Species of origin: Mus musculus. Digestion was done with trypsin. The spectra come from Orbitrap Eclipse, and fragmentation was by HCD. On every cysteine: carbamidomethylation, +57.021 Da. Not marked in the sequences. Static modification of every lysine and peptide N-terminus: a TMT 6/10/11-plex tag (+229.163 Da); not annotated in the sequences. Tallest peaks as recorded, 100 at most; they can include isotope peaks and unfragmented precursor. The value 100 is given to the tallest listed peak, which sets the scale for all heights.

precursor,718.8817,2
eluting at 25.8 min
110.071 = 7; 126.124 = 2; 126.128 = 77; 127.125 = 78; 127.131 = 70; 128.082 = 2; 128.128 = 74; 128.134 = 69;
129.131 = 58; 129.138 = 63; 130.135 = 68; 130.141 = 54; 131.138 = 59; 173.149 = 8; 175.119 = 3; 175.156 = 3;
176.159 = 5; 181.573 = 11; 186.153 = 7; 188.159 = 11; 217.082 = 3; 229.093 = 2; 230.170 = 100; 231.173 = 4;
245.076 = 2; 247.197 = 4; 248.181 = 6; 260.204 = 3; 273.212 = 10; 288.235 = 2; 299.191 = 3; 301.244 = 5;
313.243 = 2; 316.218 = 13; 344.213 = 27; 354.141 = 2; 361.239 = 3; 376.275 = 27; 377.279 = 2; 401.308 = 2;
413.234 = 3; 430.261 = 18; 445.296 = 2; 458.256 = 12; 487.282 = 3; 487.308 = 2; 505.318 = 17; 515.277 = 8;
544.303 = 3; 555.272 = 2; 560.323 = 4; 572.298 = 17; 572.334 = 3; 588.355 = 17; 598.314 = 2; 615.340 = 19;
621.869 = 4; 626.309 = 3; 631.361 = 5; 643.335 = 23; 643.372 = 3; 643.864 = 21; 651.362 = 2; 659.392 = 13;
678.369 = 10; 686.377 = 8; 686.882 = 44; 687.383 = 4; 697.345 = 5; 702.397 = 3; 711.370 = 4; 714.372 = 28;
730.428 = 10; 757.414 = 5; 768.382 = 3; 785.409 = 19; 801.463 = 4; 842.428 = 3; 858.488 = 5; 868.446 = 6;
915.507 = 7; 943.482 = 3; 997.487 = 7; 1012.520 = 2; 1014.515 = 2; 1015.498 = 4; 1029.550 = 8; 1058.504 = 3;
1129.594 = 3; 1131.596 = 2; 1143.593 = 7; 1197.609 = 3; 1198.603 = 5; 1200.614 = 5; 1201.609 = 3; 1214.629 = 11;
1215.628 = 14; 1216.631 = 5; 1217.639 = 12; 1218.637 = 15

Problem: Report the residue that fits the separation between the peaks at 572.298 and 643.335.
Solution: The interval measures 71.037 and matches alanine (A), residue mass 71.037.

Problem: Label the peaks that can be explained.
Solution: y1 (376.275), y2 (505.318), b1 (344.213), b2 (458.256), b3 (515.277), b4 (572.298), b5 (643.335), b6 (714.372), b7 (785.409), y2-18 (487.308), y3-64 (588.355), y4-64 (659.392), y5-64 (730.428), y6-64 (801.463), y7-64 (858.488), y8-64 (915.507), y9-64 (1029.550), b4-17 (555.272), b5-17 (626.309), b6-17 (697.345), b7-17 (768.382), b8-64 (868.446), b9-64 (997.487), a1 (316.218), a2 (430.261), a3 (487.282), a4 (544.303), a5 (615.340), a6 (686.377), a7 (757.414), parent-64(2+) (686.882), internal NGG (229.093), whole tag (230.170), reporter ion (126.124), reporter ion (126.128), reporter ion (127.125), reporter ion (127.131), reporter ion (128.128), reporter ion (128.134), reporter ion (129.131), reporter ion (129.138), reporter ion (130.135), reporter ion (130.141), reporter ion (131.138), whole tag iso1 (231.173), y1 iso1 (377.279), parent-64(2+) iso1 (687.383)

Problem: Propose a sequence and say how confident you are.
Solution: NNGGAAAM(ox)EK (99%)